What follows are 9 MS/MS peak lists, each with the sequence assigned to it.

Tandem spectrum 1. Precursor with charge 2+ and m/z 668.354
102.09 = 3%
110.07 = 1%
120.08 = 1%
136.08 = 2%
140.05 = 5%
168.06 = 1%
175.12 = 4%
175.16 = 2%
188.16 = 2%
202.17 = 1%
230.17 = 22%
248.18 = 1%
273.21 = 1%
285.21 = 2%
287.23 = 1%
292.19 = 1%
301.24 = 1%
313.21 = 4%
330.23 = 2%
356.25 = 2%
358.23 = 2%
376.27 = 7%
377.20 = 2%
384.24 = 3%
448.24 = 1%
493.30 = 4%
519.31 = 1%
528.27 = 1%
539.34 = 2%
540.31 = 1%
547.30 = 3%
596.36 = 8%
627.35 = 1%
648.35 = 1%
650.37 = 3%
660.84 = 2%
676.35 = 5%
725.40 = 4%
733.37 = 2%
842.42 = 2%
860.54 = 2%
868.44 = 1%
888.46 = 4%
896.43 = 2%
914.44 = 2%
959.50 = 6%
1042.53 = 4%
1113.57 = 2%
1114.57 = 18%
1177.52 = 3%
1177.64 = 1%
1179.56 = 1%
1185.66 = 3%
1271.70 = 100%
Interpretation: [TMT6plex]-M[Oxidation]AYEGYK[TMT6plex]
Conf.: 0.90
Calculated monoisotopic mass: 1334.6946 Da | Intensity explained: 28%
Fragment matches:
- 136.08: imm Y
- 230.17: cleaved tag
- 376.27: y(1)
- 377.20: b(1)
- 384.24: b(2)-CH4SO
- 448.24: b(2)
- 539.34: y(2)
- 547.30: b(3)-CH4SO
- 596.36: y(3)
- 676.35: b(4)-CH4SO
- 725.40: y(4)
- 733.37: b(5)-CH4SO
- 888.46: y(5)
- 896.43: b(6)-CH4SO
- 959.50: y(6)

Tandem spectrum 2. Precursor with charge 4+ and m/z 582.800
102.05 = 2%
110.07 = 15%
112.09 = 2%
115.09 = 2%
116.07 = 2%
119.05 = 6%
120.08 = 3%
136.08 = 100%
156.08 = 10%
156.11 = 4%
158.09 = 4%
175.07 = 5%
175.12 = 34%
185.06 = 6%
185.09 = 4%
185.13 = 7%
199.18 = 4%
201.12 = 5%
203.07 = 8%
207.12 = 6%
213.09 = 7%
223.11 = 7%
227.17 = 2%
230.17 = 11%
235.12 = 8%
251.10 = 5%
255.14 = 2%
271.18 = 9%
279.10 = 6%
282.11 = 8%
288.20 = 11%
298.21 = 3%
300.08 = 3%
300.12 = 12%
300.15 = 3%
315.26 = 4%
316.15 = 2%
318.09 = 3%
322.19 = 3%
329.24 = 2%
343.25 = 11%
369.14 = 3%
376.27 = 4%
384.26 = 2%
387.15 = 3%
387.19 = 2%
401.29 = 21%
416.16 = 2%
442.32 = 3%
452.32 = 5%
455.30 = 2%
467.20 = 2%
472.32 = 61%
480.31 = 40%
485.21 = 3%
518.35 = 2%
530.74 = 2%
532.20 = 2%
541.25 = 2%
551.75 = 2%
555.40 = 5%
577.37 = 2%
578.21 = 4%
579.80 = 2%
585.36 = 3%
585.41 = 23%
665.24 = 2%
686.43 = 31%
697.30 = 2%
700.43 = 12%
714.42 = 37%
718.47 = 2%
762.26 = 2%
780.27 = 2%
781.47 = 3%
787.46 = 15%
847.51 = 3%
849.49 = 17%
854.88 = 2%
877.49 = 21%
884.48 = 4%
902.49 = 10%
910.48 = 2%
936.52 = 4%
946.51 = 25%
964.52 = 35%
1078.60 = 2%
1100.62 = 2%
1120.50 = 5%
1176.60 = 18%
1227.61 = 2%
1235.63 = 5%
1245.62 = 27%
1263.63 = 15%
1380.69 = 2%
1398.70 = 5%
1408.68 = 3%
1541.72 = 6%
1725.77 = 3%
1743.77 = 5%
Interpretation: [TMT6plex]-IHPHYSPDSYDSDIALIR
Conf.: 0.99
Calculated monoisotopic mass: 2327.1749 Da | Intensity explained: 88%
Fragment matches:
- 110.07: imm H
- 112.09: imm R-NH3
- 136.08: imm Y
- 158.09: y(1)-NH3
- 175.07: int. DS-CO
- 175.12: y(1)
- 185.06: int. DS-H2O
- 185.09: int. SP
- 185.13: int. IA
- 199.18: int. LI-CO
- 203.07: int. DS
- 207.12: int. HP-CO
- 213.09: int. PD
- 223.11: int. YS-CO
- 227.17: int. LI
- 230.17: cleaved tag
- 235.12: int. HP
- 251.10: int. YS
- 271.18: y(2)-NH3
- 279.10: int. YD
- 282.11: int. SPD-H2O
- 288.20: y(2)
- 298.21: int. IAL
- 300.08: int. DSD-H2O
- 300.12: int. SPD
- 300.15: int. DIA
- 315.26: a(1)
- 316.15: int. SDI
- 318.09: int. DSD
- 343.25: b(1)
- 384.26: y(3)-NH3
- 387.15: int. SPDS
- 387.19: int. SDIA
- 401.29: y(3)
- 452.32: a(2)
- 455.30: y(4)-NH3
- 472.32: y(4)
- 480.31: b(2)
- 485.21: int. PHYS
- 577.37: b(3)
- 578.21: int. PDSYD
- 579.80: b(8)-H2O++
- 585.41: y(5)
- 665.24: int. PDSYDS
- 686.43: a(4)
- 697.30: int. PHYSPD
- 700.43: y(6)
- 714.42: b(4)
- 787.46: y(7)
- 849.49: a(5)
- 877.49: b(5)
- 884.48: y(8)-H2O
- 902.49: y(8)
- 936.52: a(6)
- 946.51: b(6)-H2O
- 964.52: b(6)
- 1176.60: b(8)
- 1235.63: a(9)
- 1245.62: b(9)-H2O
- 1263.63: b(9)
- 1408.68: b(10)-H2O
- 1541.72: b(11)
- 1725.77: b(13)-H2O
- 1743.77: b(13)

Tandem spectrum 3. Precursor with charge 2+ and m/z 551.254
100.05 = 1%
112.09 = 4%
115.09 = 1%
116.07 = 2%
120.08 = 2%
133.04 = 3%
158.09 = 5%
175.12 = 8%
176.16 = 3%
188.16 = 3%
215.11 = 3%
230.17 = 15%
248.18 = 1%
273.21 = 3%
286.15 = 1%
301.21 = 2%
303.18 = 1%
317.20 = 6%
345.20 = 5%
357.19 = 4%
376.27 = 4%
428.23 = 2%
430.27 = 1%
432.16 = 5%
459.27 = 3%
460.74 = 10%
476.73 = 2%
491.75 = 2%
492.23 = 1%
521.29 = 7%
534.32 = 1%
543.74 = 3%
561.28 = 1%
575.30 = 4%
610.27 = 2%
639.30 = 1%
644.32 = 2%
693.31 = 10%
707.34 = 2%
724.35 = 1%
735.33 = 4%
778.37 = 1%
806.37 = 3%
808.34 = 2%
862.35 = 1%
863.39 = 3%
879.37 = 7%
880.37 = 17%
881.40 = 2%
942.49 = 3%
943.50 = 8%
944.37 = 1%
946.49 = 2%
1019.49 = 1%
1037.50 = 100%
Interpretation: [TMT6plex]-DM[Oxidation]FC[Carbamidomethyl]AGR
Conf.: 0.90
Calculated monoisotopic mass: 1100.4946 Da | Intensity explained: 28%
Fragment matches:
- 112.09: imm R-NH3
- 120.08: imm F
- 133.04: imm C(cam)
- 158.09: y(1)-NH3
- 175.12: y(1)
- 215.11: y(2)-NH3
- 230.17: cleaved tag
- 286.15: y(3)-NH3
- 303.18: y(3)
- 317.20: a(1)
- 345.20: b(1)
- 428.23: b(2)-CH4SO
- 492.23: b(2)
- 575.30: b(3)-CH4SO
- 610.27: y(5)
- 639.30: b(3)
- 693.31: y(6)-CH4SO
- 735.33: b(4)-CH4SO
- 806.37: b(5)-CH4SO

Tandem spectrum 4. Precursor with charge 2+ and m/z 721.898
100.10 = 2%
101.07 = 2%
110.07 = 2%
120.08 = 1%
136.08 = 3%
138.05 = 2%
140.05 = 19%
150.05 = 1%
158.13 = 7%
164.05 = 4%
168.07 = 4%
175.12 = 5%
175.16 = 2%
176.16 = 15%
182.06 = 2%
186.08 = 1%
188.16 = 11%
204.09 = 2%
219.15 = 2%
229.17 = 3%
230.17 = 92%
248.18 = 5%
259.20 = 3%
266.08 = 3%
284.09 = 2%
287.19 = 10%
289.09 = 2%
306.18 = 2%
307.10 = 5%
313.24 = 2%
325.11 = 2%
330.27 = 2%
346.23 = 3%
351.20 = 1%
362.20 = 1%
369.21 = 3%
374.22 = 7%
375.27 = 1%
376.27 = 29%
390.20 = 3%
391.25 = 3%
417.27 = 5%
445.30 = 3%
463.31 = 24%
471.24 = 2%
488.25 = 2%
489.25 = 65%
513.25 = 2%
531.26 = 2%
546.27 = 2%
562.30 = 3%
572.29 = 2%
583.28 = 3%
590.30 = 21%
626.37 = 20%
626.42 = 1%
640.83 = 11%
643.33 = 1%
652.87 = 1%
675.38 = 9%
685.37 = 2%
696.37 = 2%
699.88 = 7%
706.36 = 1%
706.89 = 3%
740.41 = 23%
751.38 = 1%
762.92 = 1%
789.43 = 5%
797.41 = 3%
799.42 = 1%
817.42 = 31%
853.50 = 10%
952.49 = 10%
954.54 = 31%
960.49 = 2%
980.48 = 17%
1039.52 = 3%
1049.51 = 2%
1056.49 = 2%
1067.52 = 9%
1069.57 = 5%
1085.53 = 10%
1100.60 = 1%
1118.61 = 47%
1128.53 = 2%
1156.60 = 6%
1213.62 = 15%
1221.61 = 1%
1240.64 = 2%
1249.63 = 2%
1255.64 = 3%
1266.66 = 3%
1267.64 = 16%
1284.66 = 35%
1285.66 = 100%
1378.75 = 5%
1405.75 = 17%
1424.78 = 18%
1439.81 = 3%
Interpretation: [TMT6plex]-GSDTLNYSK[TMT6plex]
Conf.: 0.99
Calculated monoisotopic mass: 1441.7819 Da | Intensity explained: 49%
Fragment matches:
- 136.08: imm Y
- 230.17: cleaved tag
- 259.20: a(1)
- 287.19: b(1)
- 346.23: a(2)
- 374.22: b(2)
- 376.27: y(1)
- 445.30: y(2)-H2O
- 463.31: y(2)
- 471.24: b(3)-H2O
- 489.25: b(3)
- 562.30: a(4)
- 572.29: b(4)-H2O
- 590.30: b(4)
- 626.37: y(3)
- 685.37: b(5)-H2O
- 740.41: y(4)
- 789.43: a(6)
- 799.42: b(6)-H2O
- 817.42: b(6)
- 853.50: y(5)
- 952.49: a(7)
- 954.54: y(6)
- 980.48: b(7)
- 1039.52: a(8)
- 1049.51: b(8)-H2O
- 1067.52: b(8)
- 1069.57: y(7)
- 1156.60: y(8)

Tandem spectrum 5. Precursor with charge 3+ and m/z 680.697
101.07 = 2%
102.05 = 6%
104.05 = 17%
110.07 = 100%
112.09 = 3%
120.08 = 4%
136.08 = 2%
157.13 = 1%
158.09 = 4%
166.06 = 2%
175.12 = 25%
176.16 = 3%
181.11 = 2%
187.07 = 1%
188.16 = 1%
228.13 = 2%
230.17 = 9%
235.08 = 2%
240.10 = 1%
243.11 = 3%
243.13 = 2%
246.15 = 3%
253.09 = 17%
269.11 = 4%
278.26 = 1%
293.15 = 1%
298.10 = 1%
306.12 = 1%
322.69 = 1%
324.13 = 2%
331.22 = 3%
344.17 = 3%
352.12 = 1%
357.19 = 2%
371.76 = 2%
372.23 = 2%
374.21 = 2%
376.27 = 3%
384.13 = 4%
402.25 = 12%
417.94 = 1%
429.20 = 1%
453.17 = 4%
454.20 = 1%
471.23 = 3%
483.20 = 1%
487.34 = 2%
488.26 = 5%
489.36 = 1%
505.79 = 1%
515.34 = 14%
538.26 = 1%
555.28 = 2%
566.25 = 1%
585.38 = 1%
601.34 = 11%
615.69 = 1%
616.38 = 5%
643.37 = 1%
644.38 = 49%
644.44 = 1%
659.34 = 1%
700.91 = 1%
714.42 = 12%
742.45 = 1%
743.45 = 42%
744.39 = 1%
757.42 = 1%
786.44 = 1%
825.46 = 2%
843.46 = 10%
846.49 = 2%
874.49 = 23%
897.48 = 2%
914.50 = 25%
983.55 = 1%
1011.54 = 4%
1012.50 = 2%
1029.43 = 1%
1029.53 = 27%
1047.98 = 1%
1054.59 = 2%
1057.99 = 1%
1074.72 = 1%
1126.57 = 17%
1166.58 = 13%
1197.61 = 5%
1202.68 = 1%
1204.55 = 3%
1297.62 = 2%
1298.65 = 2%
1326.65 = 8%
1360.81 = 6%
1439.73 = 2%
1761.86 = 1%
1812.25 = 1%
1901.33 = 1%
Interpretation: [TMT6plex]-TAIEVMHDAELLNQAR
Conf.: 0.99
Calculated monoisotopic mass: 2039.0673 Da | Intensity explained: 87%
Fragment matches:
- 101.07: imm Q
- 102.05: imm E
- 104.05: imm M
- 110.07: imm H
- 112.09: imm R-NH3
- 158.09: y(1)-NH3
- 175.12: y(1)
- 187.07: int. DA
- 228.13: int. LN
- 230.17: cleaved tag
- 243.11: int. NQ
- 243.13: int. IE
- 246.15: y(2)
- 253.09: int. HD
- 269.11: int. MH
- 324.13: int. HDA
- 331.22: b(1)
- 357.19: y(3)-NH3
- 374.21: y(3)
- 384.13: int. MHD
- 402.25: b(2)
- 429.20: int. DAEL
- 453.17: int. HDAE
- 471.23: y(4)-NH3
- 483.20: int. VMHD
- 487.34: a(3)
- 488.26: y(4)
- 515.34: b(3)
- 601.34: y(5)
- 616.38: a(4)
- 644.38: b(4)
- 714.42: y(6)
- 743.45: b(5)
- 825.46: y(7)-H2O
- 843.46: y(7)
- 846.49: a(6)
- 874.49: b(6)
- 897.48: y(8)-NH3
- 914.50: y(8)
- 983.55: a(7)
- 1011.54: b(7)
- 1012.50: y(9)-NH3
- 1029.53: y(9)
- 1126.57: b(8)
- 1166.58: y(10)
- 1197.61: b(9)
- 1297.62: y(11)
- 1298.65: a(10)
- 1326.65: b(10)
- 1439.73: b(11)

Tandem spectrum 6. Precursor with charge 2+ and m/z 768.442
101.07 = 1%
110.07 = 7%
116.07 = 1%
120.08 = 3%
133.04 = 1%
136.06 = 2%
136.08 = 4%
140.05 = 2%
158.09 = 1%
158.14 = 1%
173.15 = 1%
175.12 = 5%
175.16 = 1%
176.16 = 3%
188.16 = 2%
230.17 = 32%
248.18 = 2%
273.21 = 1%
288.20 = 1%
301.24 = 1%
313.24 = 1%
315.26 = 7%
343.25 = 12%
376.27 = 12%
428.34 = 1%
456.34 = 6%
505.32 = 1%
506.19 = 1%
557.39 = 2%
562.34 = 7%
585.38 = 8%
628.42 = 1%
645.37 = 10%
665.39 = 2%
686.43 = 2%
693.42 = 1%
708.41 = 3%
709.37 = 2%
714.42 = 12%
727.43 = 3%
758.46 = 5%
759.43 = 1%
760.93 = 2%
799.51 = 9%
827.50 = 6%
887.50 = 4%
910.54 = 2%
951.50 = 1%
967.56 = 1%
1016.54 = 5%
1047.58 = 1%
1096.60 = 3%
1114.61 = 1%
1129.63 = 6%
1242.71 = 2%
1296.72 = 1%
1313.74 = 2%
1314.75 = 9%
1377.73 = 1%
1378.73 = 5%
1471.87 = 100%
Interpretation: [TMT6plex]-LLEEIM[Oxidation]GEK[TMT6plex]
Conf.: 0.99
Calculated monoisotopic mass: 1534.8682 Da | Intensity explained: 47%
Fragment matches:
- 230.17: cleaved tag
- 315.26: a(1)
- 343.25: b(1)
- 376.27: y(1)
- 428.34: a(2)
- 456.34: b(2)
- 505.32: y(2)
- 557.39: a(3)
- 562.34: y(3)
- 585.38: b(3)
- 645.37: y(4)-CH4SO
- 686.43: a(4)
- 709.37: y(4)
- 714.42: b(4)
- 758.46: y(5)-CH4SO
- 759.43: p-H2O++
- 799.51: a(5)
- 827.50: b(5)
- 887.50: y(6)-CH4SO
- 910.54: b(6)-CH4SO
- 951.50: y(6)
- 967.56: b(7)-CH4SO
- 1016.54: y(7)-CH4SO
- 1096.60: b(8)-CH4SO
- 1129.63: y(8)-CH4SO

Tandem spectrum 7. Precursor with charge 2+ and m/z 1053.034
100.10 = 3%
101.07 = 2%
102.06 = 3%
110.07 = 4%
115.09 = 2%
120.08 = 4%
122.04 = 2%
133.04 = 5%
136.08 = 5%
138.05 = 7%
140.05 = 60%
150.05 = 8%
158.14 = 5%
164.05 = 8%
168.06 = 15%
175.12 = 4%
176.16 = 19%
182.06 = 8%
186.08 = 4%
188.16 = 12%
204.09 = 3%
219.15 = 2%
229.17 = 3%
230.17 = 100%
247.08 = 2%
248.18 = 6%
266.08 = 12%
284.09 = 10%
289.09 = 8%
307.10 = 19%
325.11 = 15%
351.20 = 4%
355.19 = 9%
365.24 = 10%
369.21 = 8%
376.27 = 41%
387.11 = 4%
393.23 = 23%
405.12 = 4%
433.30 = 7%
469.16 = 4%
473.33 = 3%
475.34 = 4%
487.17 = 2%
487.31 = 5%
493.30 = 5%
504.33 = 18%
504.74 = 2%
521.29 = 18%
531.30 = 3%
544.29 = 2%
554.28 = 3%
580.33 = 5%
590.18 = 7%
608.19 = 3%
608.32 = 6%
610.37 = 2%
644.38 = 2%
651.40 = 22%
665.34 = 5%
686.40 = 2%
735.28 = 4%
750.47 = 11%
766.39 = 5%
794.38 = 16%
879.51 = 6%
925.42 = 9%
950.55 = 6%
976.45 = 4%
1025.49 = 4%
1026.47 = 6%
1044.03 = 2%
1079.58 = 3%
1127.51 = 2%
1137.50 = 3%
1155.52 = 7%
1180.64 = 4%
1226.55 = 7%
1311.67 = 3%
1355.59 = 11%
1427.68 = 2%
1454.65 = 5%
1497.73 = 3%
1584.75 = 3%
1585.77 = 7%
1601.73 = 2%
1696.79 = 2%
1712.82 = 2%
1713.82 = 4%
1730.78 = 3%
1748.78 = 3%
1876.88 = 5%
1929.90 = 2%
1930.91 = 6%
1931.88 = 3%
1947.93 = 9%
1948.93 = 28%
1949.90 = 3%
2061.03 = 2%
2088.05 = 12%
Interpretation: [TMT6plex]-YQSGEMTEAEVFQK[TMT6plex]
Conf.: 0.99
Calculated monoisotopic mass: 2104.0553 Da | Intensity explained: 48%
Fragment matches:
- 101.07: imm Q
- 102.06: imm E
- 120.08: imm F
- 136.08: imm Y
- 230.17: cleaved tag
- 365.24: a(1)
- 376.27: y(1)
- 393.23: b(1)
- 487.31: y(2)-NH3
- 493.30: a(2)
- 504.33: y(2)
- 521.29: b(2)
- 531.30: y(7)-H2O++
- 580.33: a(3)
- 608.32: b(3)
- 651.40: y(3)
- 665.34: b(4)
- 750.47: y(4)
- 766.39: a(5)
- 794.38: b(5)
- 879.51: y(5)
- 925.42: b(6)
- 950.55: y(6)
- 1026.47: b(7)
- 1044.03: p-H2O++
- 1079.58: y(7)
- 1127.51: a(8)
- 1137.50: b(8)-H2O
- 1155.52: b(8)
- 1180.64: y(8)
- 1226.55: b(9)
- 1311.67: y(9)
- 1355.59: b(10)
- 1454.65: b(11)
- 1497.73: y(11)
- 1601.73: b(12)
- 1712.82: y(13)

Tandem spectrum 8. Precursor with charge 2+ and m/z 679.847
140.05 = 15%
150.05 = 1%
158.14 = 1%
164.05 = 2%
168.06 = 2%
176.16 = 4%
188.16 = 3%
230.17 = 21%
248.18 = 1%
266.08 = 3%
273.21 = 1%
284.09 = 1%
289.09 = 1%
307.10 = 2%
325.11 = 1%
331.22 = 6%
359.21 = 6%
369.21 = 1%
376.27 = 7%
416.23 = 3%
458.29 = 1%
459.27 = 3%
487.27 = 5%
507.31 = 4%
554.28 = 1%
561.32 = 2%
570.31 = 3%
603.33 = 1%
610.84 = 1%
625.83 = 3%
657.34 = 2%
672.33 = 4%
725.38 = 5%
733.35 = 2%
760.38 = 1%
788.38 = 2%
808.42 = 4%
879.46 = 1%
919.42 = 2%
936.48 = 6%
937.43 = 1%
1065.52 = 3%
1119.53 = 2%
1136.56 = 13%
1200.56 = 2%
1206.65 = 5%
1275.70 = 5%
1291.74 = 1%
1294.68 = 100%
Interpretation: [TMT6plex]-EGAM[Oxidation]SMMK[TMT6plex]
Conf.: 0.90
Calculated monoisotopic mass: 1357.6810 Da | Intensity explained: 29%
Fragment matches:
- 230.17: cleaved tag
- 331.22: a(1)
- 359.21: b(1)
- 376.27: y(1)
- 416.23: b(2)
- 459.27: a(3)
- 487.27: b(3)
- 507.31: y(2)
- 570.31: b(4)-CH4SO
- 657.34: b(5)-CH4SO
- 725.38: y(4)
- 788.38: b(6)-CH4SO
- 808.42: y(5)-CH4SO
- 879.46: y(6)-CH4SO
- 919.42: b(7)-CH4SO
- 936.48: y(7)-CH4SO

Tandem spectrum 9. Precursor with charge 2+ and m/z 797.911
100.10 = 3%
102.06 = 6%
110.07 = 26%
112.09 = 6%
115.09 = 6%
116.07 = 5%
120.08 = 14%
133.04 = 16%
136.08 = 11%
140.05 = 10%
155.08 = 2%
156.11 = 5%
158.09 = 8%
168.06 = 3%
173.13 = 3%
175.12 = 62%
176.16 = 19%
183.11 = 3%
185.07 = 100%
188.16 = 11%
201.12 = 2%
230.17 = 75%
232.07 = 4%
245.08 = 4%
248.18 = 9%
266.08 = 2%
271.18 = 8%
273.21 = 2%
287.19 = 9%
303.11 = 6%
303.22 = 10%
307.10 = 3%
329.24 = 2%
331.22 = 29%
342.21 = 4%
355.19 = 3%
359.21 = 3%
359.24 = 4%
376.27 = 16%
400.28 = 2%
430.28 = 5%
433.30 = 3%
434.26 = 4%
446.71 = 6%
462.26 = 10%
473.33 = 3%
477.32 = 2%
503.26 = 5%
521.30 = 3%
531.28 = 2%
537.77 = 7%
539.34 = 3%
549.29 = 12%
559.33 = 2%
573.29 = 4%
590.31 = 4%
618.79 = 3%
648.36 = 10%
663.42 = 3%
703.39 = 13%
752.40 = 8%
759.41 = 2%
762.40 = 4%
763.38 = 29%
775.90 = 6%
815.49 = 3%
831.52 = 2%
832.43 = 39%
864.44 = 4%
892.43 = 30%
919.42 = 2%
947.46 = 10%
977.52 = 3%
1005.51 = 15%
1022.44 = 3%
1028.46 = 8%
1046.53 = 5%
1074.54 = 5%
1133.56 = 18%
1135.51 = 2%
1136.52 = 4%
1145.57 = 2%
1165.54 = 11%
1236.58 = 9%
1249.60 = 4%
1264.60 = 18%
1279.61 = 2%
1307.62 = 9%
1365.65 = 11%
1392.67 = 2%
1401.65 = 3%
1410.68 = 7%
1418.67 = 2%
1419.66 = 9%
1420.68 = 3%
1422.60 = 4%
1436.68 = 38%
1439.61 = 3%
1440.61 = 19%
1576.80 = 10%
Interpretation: [TMT6plex]-TMSVDELC[Carbamidomethyl]AAIR
Conf.: 0.99
Calculated monoisotopic mass: 1593.8058 Da | Intensity explained: 50%
Fragment matches:
- 102.06: imm E
- 112.09: imm R-NH3
- 133.04: imm C(cam)
- 158.09: y(1)-NH3
- 175.12: y(1)
- 230.17: cleaved tag
- 271.18: y(2)-NH3
- 303.11: int. C[Carbamidomethyl]AA
- 303.22: a(1)
- 331.22: b(1)
- 342.21: y(3)-NH3
- 359.24: y(3)
- 430.28: y(4)
- 434.26: a(2)
- 462.26: b(2)
- 521.30: a(3)
- 531.28: b(3)-H2O
- 549.29: b(3)
- 590.31: y(5)
- 648.36: b(4)
- 703.39: y(6)
- 763.38: b(5)
- 832.43: y(7)
- 864.44: a(6)
- 892.43: b(6)
- 947.46: y(8)
- 977.52: a(7)
- 1005.51: b(7)
- 1046.53: y(9)
- 1133.56: y(10)
- 1165.54: b(8)
- 1236.58: b(9)
- 1264.60: y(11)
- 1307.62: b(10)
- 1420.68: b(11)

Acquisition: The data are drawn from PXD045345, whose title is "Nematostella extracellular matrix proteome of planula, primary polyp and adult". Organism(s): Nematostella vectensis. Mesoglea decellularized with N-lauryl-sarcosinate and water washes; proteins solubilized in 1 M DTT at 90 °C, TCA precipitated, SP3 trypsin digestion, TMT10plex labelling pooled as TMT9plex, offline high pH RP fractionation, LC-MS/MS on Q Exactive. Protease: trypsin. Spectrometer: Q Exactive.